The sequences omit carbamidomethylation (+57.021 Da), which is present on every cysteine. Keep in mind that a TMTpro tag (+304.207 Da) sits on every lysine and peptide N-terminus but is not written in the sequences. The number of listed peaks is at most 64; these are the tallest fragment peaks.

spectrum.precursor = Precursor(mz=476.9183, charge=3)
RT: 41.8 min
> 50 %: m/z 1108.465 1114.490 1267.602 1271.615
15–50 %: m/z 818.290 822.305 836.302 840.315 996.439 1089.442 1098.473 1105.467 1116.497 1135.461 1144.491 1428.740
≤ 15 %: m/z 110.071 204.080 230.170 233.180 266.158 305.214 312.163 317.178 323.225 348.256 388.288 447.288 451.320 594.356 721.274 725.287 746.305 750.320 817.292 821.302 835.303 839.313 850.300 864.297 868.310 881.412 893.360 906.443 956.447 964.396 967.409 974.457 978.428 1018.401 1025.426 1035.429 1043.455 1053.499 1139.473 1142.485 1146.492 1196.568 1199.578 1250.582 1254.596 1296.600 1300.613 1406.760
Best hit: not identified
Precursor neutral mass: 1427.733 Da

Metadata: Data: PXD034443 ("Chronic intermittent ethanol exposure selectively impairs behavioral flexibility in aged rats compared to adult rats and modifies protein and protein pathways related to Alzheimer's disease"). Species of origin: Rattus norvegicus. Conditions of this sample: material: hippocampus; time: aged (70 weeks old at start); tmt mix: ethanol gavage and water gavage rats; fraction: 6. The enzyme used for digestion was trypsin. Measurements were performed with Q Exactive HF as the instrument.